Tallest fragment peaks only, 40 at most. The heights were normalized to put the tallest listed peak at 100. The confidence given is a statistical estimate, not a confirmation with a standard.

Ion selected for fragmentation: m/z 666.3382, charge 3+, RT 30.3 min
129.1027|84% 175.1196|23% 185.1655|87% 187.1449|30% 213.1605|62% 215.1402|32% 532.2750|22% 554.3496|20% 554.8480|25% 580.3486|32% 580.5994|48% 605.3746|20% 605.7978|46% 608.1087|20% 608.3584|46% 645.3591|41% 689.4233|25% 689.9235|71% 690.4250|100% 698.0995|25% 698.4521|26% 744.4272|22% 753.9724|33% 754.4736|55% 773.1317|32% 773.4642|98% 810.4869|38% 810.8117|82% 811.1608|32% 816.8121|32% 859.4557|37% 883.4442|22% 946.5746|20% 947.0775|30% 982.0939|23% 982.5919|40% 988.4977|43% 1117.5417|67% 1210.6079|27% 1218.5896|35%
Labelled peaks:
  175.1196 y1
  605.7978 y11^2
  883.4442 y8
  1210.6079 y11
Peptide matches: {"AGMTLAIEPMVNAGTHEVR": "60%", "another sequence or form": "40%"}
Measured neutral mass: 1995.993 Da

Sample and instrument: The analysed material came from Desulfofundulus sp. TPOSR. Conditions of this sample: strain: TPOSR (DSM 110707); genome: GCF_011393055.1; material: cells; treatment: lactate (20 mM) as electron donor; time: mid-exponential phase. The digest was prepared with trypsin. The instrument was Orbitrap Exploris 480, and the fragmentation method was HCD.